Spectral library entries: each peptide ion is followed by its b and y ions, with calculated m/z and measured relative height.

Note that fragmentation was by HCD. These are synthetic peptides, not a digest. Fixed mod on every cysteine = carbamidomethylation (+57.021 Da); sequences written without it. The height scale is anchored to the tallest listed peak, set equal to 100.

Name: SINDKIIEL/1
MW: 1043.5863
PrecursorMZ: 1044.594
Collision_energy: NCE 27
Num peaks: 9
201.123 6 b2
315.166 7 b3
430.193 23 b4
558.288 27 b5
615.408 6 y5
671.372 100 b6
784.456 55 b7
844.477 6 y7
913.499 31 b8

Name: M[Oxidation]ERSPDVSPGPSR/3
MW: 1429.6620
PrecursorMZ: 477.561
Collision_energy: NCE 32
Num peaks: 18
175.119 5 y1
180.106 1 y3^2
257.143 49 y5^2
300.659 6 y6^2
359.204 13 y3
366.653 17 b6^2
416.225 32 y4
433.186 1 b3
459.703 4 b8^2
513.278 100 y5
520.218 3 b4
585.266 1 b11^2
600.310 18 y6
642.321 1 y12^2
699.378 2 y7
732.298 53 b6
831.367 16 b7
918.399 8 b8

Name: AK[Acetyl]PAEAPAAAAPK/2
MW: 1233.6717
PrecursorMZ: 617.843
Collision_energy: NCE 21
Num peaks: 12
242.150 71 b2
244.166 1 y2
410.240 1 b4
497.272 66 y11^2
539.282 1 b5
582.325 1 y12^2
610.320 2 b6
625.367 4 y7
696.404 3 y8
825.446 3 y9
896.484 2 y10
993.536 100 y11

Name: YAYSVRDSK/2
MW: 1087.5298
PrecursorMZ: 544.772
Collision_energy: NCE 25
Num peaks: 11
147.113 8 y1
234.145 100 y2
235.108 58 b2
427.722 67 y7^2
463.241 25 y8^2
604.341 8 y5
691.373 50 y6
854.437 92 y7
855.400 100 b7
925.474 17 y8
942.432 8 b8

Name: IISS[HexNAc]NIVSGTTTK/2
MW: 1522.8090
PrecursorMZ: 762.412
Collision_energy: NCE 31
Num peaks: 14
147.113 1 y1
227.175 60 b2
248.160 5 y2
314.207 16 b3
349.208 6 y3
450.256 5 y4
507.277 30 y5
594.309 91 y6
604.319 32 b4
693.378 100 y7
806.462 27 y8
920.505 43 y9
1210.616 2 y10
1297.648 8 y11